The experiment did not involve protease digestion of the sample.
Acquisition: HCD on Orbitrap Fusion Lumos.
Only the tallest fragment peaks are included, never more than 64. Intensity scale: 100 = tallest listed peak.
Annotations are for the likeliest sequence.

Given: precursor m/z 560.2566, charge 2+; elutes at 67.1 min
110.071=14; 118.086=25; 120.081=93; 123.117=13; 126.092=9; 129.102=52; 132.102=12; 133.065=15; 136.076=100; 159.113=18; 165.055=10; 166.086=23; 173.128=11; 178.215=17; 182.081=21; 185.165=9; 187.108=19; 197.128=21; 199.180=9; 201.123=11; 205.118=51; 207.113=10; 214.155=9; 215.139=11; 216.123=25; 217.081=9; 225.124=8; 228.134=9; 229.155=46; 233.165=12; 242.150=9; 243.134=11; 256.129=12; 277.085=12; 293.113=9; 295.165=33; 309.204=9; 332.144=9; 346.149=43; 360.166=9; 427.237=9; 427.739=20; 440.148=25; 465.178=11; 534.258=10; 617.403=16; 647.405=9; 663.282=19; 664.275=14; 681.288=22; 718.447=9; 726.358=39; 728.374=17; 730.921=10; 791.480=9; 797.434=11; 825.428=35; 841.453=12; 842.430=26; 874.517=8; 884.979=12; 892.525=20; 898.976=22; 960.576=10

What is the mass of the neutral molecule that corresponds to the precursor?
(m/z − 1.00728) × 2 = 1118.499 Da.

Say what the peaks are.
y1 = 118.086, imm(F) = 120.081, imm(Y) = 136.076, y2-H2O = 187.108, y2 = 205.118, a2 = 214.155, b2-NH3 = 225.124, b2 = 242.150, internal-YEM[+15.9949] = 440.148, b4 = 534.258, b5-H2O = 663.282, b5 = 681.288

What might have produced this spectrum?
1. QLYEM[+15.9949]FSSV: 0.99

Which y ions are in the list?
y1 and y2.

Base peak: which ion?
The ion at m/z 136.076 is imm(Y), corresponding to the immonium ion of tyrosine.

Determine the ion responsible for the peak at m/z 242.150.
The identity of the m/z 242.150 peak is b2: the first 2 residues (QL), charge 1+.